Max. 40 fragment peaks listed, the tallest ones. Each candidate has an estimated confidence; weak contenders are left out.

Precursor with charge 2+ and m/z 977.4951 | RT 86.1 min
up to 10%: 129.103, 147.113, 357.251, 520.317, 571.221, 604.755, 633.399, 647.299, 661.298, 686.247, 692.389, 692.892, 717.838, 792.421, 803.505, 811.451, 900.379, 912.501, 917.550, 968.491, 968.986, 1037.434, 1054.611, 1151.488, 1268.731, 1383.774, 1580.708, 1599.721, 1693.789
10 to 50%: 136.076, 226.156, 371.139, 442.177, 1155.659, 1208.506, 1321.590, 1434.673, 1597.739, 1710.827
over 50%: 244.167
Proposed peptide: C[Pyro-carbamidomethyl]INAEDITHNGIIYIPK [70%]
Neutral mass: 1952.976 Da
Peak labels:
mz,ion
147.11,y1
244.17,y2
357.25,y3
520.32,y4
633.40,y5
803.51,y7
917.55,y8
1054.61,y9
1155.66,y10
1268.73,y11
1383.77,y12
692.39,y12²⁺
792.42,y14²⁺
371.14,b3
442.18,b4
571.22,b5
686.25,b6
900.38,b8
1037.43,b9
1151.49,b10
1208.51,b11
604.76,b11²⁺
1321.59,b12
661.30,b12²⁺
1434.67,b13
717.84,b13²⁺
1597.74,b14
1710.83,b15
129.10,y1-H2O
226.16,y2-H2O
1580.71,b14-NH3
1693.79,b15-NH3
968.49,precursor-H2O²⁺
968.99,precursor-NH3²⁺
136.08,imm Y
692.89,y12²⁺ M+1

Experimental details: Protease: trypsin. Fragmentation was carried out by HCD, with Orbitrap Fusion Lumos as the instrument.